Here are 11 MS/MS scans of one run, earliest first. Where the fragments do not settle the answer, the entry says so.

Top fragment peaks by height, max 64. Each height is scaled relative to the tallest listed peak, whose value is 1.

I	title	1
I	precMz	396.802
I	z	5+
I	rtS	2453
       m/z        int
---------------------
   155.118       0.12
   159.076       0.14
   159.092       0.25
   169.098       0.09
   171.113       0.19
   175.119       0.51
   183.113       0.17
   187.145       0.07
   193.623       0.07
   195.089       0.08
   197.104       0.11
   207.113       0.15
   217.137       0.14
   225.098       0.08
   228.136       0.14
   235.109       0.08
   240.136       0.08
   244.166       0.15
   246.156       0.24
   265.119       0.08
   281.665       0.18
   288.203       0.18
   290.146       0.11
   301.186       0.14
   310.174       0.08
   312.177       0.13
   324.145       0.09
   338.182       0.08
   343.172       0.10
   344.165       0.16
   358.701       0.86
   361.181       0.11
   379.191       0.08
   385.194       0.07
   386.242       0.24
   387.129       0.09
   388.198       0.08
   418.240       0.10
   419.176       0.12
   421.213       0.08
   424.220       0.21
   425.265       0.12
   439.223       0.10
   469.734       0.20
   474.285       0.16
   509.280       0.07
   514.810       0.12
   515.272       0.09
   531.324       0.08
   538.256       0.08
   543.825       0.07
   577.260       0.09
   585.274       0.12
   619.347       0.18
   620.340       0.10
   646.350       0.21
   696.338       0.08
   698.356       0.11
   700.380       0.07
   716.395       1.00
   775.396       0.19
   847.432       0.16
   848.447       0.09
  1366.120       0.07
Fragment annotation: 175.119: y1 | 246.156: y2 | 419.176: b4 | 585.274: y5 | 197.104: a2 | 698.356: y6 | 361.181: y3 | 343.172: y3-H2O | 225.098: b2
Proposed sequence: SHGHILDSANHLISHN(deam)AR (confidence 90%)
From protein: DNA 3'-5' helicase (uvrD, Q1LK20)
Position in protein: 286-303
Measured neutral mass: 1978.974 Da

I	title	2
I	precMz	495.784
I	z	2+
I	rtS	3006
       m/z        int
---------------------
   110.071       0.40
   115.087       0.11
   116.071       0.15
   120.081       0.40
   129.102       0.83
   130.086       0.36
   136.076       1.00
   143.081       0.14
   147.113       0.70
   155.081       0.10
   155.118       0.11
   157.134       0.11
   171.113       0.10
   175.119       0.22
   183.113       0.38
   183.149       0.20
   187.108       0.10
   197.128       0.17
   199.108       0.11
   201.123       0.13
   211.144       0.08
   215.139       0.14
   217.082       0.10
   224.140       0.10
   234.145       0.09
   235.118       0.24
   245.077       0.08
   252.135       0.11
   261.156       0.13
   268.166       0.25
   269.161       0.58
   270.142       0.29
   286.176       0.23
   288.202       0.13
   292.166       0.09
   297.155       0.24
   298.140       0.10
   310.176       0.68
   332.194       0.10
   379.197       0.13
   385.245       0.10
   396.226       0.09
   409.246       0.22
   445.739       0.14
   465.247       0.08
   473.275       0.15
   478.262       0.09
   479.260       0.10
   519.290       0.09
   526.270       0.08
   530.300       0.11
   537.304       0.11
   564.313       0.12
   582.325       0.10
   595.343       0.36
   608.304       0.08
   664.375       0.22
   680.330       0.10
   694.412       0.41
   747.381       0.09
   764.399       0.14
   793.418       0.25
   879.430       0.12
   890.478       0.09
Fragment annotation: 136.076: imm Y | 129.102: y1-H2O | 147.113: y1 | 310.176: y2 | 269.161: a3 | 694.412: y6 | 183.113: int(T(-h2o)V) | 130.086: y1-NH3 | 595.343: y5 | 268.166: int(VVS-H2O) | 297.155: b3 | 286.176: int(VVS) | 409.246: y3 | 379.197: b4-NH3 | 564.313: b6-H2O | 155.118: int(T(-h2o)V-CO) | 582.325: b6 | 187.108: int(VS) | 385.245: int(VVSV) | 292.166: y2-H2O | 396.226: b4 | 465.247: b5-H2O
Proposed sequence: NT(-h2o)VVSVVYK (confidence 85%)
From protein: peptidylprolyl isomerase (slyD, Q1LPG7)
Position in protein: 15-23
Measured neutral mass: 989.553 Da

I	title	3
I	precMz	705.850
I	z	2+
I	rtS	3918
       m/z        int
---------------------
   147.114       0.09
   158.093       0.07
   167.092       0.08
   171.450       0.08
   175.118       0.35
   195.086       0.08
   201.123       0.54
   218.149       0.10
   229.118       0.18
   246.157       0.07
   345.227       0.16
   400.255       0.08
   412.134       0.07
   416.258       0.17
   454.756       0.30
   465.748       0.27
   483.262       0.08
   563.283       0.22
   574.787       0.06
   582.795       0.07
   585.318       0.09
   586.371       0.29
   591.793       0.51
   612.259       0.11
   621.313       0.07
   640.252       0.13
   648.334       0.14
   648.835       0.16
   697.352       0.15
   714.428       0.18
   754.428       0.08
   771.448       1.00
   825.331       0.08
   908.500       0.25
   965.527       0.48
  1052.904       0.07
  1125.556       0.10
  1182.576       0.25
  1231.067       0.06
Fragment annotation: 771.448: y8 | 201.123: a2 | 591.793: y12 2+ | 965.527: y10 | 175.118: y1 | 454.756: y9 2+ | 586.371: y6 | 908.500: y9 | 1182.576: y12 | 563.283: y11 2+ | 229.118: b2 | 714.428: y7 | 416.258: y4 | 345.227: y3 | 648.835: y13 2+ iso1 | 648.334: y13 2+ | 640.252: b6 | 612.259: a6 | 1125.556: y11 | 195.086: int(GH) | 483.262: y10 2+ | 825.331: b8 | 167.092: int(GH-CO) | 754.428: y8-NH3 | 158.093: y1-NH3
Proposed sequence: DIGC(cam)GHGQGLAGLR (confidence 99%)
From protein: Malonyl-[acyl-carrier protein] O-methyltransferase (bioC, Q1LRT1)
Position in protein: 48-61
Measured neutral mass: 1409.685 Da

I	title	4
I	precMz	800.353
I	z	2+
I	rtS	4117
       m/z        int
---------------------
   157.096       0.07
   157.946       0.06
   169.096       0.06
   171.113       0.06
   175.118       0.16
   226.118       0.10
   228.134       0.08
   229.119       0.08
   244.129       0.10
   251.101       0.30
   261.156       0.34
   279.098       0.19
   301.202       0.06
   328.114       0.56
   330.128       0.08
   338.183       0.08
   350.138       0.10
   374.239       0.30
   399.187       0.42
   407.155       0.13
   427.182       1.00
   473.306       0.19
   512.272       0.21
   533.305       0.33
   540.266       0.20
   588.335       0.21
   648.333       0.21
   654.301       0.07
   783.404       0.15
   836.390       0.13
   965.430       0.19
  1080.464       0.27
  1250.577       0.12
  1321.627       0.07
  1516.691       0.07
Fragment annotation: 533.305: y5 | 251.101: a2 | 1080.464: y10 | 648.333: y6 | 965.430: y9 | 279.098: b2 | 175.118: y1 | 836.390: y8 | 407.155: b4 | 1250.577: y12 | 350.138: b3 | 1321.627: y13
Proposed sequence: DYAGIDEGMN(deam)GLSTR (confidence 99%)
From protein: Serine protein kinase (yeaG, Q1LGF4)
Position in protein: 404-418
Measured neutral mass: 1598.691 Da

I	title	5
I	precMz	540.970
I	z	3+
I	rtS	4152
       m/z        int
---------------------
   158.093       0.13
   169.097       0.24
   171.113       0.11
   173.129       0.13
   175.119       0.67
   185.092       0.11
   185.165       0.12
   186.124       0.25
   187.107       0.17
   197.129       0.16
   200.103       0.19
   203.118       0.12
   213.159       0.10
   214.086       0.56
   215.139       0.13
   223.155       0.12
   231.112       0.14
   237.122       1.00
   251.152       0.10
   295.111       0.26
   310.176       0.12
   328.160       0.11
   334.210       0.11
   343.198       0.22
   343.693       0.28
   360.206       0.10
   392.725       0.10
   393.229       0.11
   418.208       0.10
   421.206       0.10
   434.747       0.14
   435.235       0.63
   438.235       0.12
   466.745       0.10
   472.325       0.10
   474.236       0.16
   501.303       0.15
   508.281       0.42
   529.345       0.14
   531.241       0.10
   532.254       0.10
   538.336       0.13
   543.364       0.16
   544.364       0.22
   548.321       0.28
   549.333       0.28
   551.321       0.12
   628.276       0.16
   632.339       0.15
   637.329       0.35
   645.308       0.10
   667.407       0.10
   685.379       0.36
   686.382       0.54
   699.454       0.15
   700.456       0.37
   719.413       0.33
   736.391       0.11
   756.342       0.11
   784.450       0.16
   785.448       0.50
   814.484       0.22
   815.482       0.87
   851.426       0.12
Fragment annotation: 637.329: y5 | 434.747: b8-NH3 2+ | 538.336: b5-H2O | 438.235: y3 | 851.426: y7 | 310.176: y2 | 421.206: y3-NH3
Proposed sequence: IK(cam)AVSLTDVAQQYK (confidence 20%) / (cam)-IKAVSLTDVAQQYK (confidence 15%)
Measured neutral mass: 1619.888 Da

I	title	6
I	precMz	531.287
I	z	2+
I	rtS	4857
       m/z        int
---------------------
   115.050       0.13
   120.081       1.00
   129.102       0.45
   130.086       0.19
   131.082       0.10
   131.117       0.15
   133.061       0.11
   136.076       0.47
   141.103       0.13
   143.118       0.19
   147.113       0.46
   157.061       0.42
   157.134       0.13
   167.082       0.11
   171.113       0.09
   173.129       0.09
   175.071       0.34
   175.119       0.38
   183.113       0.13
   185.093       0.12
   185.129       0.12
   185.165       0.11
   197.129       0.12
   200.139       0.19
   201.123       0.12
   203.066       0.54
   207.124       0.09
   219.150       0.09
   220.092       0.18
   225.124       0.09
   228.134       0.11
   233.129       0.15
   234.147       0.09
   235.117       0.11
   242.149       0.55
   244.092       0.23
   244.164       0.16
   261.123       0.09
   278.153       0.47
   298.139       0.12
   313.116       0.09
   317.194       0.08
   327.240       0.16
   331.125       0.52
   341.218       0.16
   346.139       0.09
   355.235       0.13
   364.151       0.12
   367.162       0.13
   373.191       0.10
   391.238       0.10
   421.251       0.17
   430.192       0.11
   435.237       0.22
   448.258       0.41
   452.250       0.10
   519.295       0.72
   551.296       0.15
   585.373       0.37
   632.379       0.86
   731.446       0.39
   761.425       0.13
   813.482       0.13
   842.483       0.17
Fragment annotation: 632.379: y6 | 519.295: y5 | 242.149: int(IAG) | 203.066: b2 | 331.125: b3 | 278.153: y2 | 147.113: y1 | 129.102: y1-H2O | 448.258: y4 | 731.446: y7 | 175.071: a2 | 130.086: y1-NH3 | 842.483: y8-NH3 | 341.218: int(QVI) | 355.235: int(IAGL) | 430.192: b4 | 373.191: int(AGLM) | 391.238: y3 | 261.123: y2-NH3 | 313.116: b3-H2O
Proposed sequence: SDQVIAGLMK (confidence 99%)
From protein: Glutamate and aspartate transporter subunit periplasmic-binding component of ABC superfamily (gltI, Q1LRE1)
Position in protein: 246-255
Measured neutral mass: 1060.559 Da

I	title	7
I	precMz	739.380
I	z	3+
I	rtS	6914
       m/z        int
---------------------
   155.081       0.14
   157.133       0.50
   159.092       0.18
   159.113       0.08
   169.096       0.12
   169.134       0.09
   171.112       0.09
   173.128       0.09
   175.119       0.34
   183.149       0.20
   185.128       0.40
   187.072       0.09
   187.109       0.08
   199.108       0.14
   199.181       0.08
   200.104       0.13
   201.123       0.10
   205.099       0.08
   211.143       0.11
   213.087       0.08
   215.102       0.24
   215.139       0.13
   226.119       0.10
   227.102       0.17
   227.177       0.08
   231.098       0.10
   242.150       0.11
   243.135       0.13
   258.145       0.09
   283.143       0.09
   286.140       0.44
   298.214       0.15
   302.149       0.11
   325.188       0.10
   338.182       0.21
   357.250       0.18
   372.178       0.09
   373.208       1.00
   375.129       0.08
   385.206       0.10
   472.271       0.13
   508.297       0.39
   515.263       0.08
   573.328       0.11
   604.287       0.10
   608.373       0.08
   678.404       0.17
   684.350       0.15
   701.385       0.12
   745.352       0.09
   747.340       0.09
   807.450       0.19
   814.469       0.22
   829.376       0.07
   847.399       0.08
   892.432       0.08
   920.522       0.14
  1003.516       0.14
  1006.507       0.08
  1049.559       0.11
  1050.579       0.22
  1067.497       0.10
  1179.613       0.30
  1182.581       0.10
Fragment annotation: 373.208: y3 | 286.140: b3 | 215.102: b2 | 814.469: y7 | 684.350: y6-NH3 | 472.271: y4 | 701.385: y6 | 573.328: y5 | 302.149: int(PGF) | 385.206: b4 | 258.145: a3 | 515.263: int(PGFVN) | 187.109: y3 2+
Proposed sequence: VN(deam)AVC(cam)PGFVNTEILQTVPEK (confidence 90%)
From protein: 3-oxoacyl-(Acyl-carrier-protein) reductase (3-ketoacyl-acyl carrier protein reductase) (fabG, Q1LIU7)
Position in protein: 179-198
Measured neutral mass: 2215.118 Da

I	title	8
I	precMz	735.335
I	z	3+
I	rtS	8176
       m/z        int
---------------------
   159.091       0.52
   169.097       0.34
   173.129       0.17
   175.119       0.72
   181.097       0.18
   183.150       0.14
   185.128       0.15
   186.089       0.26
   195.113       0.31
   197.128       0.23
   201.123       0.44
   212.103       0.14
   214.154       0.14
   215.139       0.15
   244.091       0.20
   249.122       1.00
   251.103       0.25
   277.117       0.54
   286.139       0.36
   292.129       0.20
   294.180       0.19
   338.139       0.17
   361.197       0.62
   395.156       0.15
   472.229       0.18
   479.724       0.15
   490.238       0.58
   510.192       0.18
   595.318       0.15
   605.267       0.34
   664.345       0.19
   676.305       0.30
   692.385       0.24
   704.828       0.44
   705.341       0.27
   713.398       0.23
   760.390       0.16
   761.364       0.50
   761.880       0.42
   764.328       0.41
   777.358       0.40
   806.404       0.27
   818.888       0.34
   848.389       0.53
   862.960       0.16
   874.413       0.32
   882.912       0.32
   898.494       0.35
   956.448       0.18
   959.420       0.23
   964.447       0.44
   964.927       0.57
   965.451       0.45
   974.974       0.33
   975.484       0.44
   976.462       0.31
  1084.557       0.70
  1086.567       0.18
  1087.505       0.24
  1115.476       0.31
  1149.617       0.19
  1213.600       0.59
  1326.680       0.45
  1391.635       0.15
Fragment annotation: 249.122: a2 | 175.119: y1 | 361.197: y2 | 490.238: y3 | 277.117: b2 | 848.389: y7 | 159.091: imm W | 761.364: y13 2+ | 965.451: b8 iso1 | 704.828: y12 2+ | 964.447: b8 | 777.358: y6 | 605.267: y4 | 818.888: y14 2+ | 169.097: int(PA) | 874.413: y15-NH3 2+ | 882.912: y15 2+ | 1115.476: b9 | 976.462: y8 | 676.305: y5 | 959.420: y8-NH3 | 292.129: int(YQ) | 244.091: int(QD) | 472.229: y3-H2O | 1391.635: y12-NH3 | 479.724: y8-H2O 2+
Proposed sequence: FEYQDIPAELQATADEWR with a sodium ion in place of a proton (+21.982 Da); the site is not settled (confidence 90%)
From protein: Elongation factor G 1 (fusA1, Q1LI29)
Position in protein: 202-219
Measured neutral mass: 2202.983 Da

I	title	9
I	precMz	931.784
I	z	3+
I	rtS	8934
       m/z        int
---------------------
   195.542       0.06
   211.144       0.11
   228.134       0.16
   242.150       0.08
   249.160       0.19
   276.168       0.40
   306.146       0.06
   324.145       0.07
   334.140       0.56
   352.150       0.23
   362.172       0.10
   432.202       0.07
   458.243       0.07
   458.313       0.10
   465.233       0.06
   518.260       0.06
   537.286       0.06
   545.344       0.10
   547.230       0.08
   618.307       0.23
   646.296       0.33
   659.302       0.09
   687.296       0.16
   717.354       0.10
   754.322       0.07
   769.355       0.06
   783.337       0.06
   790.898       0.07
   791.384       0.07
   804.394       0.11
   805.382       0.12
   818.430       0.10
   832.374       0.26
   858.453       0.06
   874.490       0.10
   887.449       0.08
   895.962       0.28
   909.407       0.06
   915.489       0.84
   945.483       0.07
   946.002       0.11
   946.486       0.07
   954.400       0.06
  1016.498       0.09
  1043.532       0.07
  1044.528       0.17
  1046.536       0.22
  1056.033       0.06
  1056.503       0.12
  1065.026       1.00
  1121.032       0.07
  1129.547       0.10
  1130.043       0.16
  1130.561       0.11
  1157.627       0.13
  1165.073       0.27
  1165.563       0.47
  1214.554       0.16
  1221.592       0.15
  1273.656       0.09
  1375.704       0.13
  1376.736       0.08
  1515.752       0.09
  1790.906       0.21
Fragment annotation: 1065.026: y19 2+ | 915.489: y9 | 334.140: b3-H2O | 1165.073: y21 2+ | 352.150: b3 | 1044.528: y10 | 1130.043: y20 2+ iso1 | 1221.592: y22 2+ | 1157.627: y11 | 1375.704: y13 | 1056.503: y19-NH3 2+ | 1129.547: y20 2+ | 818.430: y8 | 545.344: y5 | 1016.498: y18 2+ | 458.243: y9 2+ | 1121.032: y20-NH3 2+ | 1056.033: y19-H2O 2+ | 518.260: b5-H2O | 465.233: b4
Proposed sequence: STYIAEPPFFQDFALEPSGEAVTVR with a sodium ion in place of a proton (+21.982 Da); the site is not settled (confidence 40%)
Measured neutral mass: 2792.330 Da

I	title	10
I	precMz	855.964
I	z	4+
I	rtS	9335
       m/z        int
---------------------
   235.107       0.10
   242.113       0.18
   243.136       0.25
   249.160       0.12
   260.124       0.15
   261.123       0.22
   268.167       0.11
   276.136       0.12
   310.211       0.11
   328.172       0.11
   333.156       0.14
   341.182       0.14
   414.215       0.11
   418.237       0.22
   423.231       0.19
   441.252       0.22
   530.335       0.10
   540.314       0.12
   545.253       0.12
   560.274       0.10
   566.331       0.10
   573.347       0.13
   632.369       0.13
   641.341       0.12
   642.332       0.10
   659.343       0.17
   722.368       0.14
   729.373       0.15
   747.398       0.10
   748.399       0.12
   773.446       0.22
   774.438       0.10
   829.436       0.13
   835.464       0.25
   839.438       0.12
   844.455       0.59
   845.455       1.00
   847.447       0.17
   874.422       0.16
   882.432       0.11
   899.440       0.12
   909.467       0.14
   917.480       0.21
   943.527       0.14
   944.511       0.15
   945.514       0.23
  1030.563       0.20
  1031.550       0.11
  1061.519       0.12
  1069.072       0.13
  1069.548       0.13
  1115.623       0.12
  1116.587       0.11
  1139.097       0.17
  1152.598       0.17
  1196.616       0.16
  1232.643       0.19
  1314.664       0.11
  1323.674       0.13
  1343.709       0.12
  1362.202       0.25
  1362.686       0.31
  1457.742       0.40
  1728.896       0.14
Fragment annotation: 1362.202: y23 2+ | 917.480: y7 | 1030.563: y8 | 1139.097: y19 2+ | 1196.616: y20 2+ | 1728.896: y14 | 573.347: y4
Proposed sequence: ILVTSALPYAN(deam)GQIHIGHLVEYIQTDIWVR (confidence 55%)
Measured neutral mass: 3419.827 Da

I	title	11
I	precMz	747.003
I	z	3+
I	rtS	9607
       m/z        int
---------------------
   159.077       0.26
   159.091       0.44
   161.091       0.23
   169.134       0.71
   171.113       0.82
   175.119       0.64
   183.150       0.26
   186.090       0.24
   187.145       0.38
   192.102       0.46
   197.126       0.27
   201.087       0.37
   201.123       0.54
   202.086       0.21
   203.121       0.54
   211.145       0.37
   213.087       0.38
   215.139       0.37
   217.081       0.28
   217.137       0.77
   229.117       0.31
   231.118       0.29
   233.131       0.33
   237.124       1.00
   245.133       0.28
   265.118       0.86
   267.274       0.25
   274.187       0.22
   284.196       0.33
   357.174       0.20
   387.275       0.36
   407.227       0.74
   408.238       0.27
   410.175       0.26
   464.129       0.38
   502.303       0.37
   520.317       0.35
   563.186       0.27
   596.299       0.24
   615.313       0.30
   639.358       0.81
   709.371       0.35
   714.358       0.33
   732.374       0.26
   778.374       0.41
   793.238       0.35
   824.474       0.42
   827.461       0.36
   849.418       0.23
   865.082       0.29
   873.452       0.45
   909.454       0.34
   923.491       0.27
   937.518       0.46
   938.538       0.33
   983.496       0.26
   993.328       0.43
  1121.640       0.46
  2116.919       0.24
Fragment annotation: 175.119: y1 | 873.452: y7-H2O | 993.328: b8 | 778.374: y6 | 464.129: b3 | 827.461: y7-CH4SO | 793.238: b6 | 615.313: y5-CH4SO | 563.186: b4 | 274.187: y2
Proposed sequence: (cam)-C(cam)DMVDDAELLELVEM(ox)EVR (confidence 35%)
Measured neutral mass: 2237.987 Da

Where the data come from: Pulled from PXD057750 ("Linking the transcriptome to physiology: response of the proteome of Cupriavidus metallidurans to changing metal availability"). Sample species: Cupriavidus metallidurans CH34. The sample: medium: Tris-buffered mineral salt medium with sodium gluconate. The protease here was trypsin. For these measurements the instrument was Orbitrap Exploris 480 and fragmentation was done by HCD.